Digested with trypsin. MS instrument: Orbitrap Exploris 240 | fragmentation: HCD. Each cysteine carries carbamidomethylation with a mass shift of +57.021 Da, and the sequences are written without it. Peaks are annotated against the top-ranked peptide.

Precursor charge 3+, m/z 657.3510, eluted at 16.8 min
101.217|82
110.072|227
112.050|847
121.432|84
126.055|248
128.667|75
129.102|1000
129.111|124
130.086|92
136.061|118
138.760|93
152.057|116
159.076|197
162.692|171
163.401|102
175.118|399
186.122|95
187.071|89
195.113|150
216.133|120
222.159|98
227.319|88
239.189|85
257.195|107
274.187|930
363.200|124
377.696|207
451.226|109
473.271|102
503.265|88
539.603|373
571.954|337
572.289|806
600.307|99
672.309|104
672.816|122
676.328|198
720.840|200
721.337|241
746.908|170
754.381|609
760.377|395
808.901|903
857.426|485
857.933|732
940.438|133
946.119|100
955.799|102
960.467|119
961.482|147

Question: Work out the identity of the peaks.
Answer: {"b(2)++": 129.102, "y(2)": 274.187, "y(16)++": 808.901, "y(17)++ isotope": 857.933, "y(7)": 754.381, "y(17)++": 857.426, "y(1)": 175.118, "y(15)++": 760.377, "y(16)+++": 539.603, "y(17)+++": 571.954, "y(7)++": 377.696, "y(13)++": 676.328, "internal EG-CO": 159.076, "y(3)++": 195.113, "y(9)": 940.438, "internal PPPA": 363.200, "b(2)": 257.195, "y(5)": 600.307, "internal GK": 186.122, "internal EG": 187.071, "b(2)-H2O": 239.189}

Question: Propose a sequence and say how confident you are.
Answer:
  KKPPPAPEGKGEPGPNDVR (prob. 0.99)